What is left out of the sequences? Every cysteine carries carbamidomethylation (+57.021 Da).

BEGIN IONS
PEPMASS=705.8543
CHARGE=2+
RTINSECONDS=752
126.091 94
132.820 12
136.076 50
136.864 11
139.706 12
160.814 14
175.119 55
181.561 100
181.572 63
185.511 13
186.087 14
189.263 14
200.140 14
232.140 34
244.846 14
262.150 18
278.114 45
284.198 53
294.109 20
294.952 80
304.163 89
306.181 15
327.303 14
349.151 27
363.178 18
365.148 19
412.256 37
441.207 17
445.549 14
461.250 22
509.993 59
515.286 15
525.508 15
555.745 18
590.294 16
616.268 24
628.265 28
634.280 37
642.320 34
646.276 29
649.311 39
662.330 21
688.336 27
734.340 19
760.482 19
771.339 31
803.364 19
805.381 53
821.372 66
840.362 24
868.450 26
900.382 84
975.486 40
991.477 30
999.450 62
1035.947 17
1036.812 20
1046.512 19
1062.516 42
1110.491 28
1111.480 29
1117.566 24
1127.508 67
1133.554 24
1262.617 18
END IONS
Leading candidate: LK(+42.01)QVEHTNDER
Estimated probability: 0.99
Not ruled out: -
Modifications: acetylation on K2
Precursor mass error: +2.9 ppm
Explained intensity: 36%
Bonds covered: 8 of 10
Measured neutral mass: 1409.694 Da
Order not fixed by the main ion series: T7-D9
Matched peaks: 126.091 Imm-K(ac)-17, 175.119 y1, 284.198 b2, 304.163 y2, 412.256 b3, 555.745 y9-17^2, 616.268 y5-18, 634.280 y5, 649.311 y10^2, 771.339 y6, 900.382 y7, 975.486 b8-17, 999.450 y8, 1110.491 y9-17, 1127.508 y9

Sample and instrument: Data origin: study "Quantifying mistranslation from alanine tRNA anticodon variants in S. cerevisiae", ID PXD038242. Sample organism: Saccharomyces cerevisiae. Protein cleavage by trypsin. Instrument: Orbitrap Eclipse (fragmentation by HCD).